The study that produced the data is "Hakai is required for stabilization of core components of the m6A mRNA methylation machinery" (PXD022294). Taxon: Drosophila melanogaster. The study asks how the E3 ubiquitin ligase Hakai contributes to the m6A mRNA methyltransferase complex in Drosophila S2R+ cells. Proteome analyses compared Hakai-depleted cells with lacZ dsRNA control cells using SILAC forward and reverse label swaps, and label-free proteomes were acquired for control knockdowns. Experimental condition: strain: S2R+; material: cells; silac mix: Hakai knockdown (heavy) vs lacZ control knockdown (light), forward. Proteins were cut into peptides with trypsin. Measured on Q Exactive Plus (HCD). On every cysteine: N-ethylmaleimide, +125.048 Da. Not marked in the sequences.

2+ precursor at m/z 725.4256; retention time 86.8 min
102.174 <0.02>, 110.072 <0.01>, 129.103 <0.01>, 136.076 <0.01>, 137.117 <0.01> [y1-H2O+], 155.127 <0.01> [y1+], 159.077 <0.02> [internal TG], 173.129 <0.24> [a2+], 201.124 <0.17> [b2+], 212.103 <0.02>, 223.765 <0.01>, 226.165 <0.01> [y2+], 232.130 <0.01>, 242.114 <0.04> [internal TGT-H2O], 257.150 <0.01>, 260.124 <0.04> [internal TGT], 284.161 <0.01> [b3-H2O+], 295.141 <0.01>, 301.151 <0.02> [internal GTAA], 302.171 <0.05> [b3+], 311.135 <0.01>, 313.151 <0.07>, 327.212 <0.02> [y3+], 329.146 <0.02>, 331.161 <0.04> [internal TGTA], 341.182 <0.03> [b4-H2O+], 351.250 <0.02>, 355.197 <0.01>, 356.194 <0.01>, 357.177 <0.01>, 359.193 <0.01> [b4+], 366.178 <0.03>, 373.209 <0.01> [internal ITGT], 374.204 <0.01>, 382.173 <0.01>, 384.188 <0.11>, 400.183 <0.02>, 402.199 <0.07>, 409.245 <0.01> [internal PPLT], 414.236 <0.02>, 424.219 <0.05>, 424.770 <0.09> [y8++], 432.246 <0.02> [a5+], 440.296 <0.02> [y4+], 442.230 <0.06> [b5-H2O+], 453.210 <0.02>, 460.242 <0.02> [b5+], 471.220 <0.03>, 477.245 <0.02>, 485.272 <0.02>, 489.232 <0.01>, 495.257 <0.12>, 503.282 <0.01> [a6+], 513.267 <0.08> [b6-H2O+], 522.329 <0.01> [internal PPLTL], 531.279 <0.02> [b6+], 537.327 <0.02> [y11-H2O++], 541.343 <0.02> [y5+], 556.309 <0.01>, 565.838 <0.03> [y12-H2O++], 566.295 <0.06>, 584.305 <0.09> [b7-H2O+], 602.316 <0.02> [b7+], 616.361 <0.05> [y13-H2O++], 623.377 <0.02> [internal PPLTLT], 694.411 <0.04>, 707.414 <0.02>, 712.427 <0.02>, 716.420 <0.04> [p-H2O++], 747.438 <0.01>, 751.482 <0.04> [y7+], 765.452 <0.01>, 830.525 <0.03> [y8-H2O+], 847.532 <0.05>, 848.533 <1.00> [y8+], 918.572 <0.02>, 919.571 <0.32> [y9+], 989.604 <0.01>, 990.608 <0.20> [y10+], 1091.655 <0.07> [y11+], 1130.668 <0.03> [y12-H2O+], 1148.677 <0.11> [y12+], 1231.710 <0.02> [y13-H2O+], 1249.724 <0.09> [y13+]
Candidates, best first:
#1 SITGTAAPPLTLTAK[+8.0142]: 0.99
Chemical formula: C58[13C]6H112N14[15N]2O21 | Precursor mass error: +2.5 ppm | Bonds covered: 12 of 14 | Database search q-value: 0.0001 | Species: Drosophila melanogaster | Observed mass: 1448.837 Da | Stretches of unproven order: S1-I2, P9-L10